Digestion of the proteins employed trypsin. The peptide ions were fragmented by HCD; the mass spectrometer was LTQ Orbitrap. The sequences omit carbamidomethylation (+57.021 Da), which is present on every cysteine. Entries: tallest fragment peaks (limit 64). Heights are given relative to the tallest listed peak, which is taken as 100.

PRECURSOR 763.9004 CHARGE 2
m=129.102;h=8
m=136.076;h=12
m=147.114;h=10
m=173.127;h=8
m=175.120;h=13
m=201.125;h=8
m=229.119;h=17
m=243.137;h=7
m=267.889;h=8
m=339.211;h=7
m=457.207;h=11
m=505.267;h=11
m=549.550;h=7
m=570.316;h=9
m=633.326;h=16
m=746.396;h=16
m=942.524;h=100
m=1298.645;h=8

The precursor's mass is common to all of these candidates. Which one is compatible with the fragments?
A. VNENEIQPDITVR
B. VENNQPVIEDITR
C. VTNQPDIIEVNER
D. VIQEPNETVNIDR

Choice B, VENNQPVIEDITR. Matched b and y fragment ions: 2 for A, 7 for B, 2 for C and 1 for D.

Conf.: confident, 99%
Matched peaks: 175.120 -> y1, 201.125 -> a2, 229.119 -> b2, 457.207 -> b4, 633.326 -> y5, 746.396 -> y6, 942.524 -> y8, 1298.645 -> y11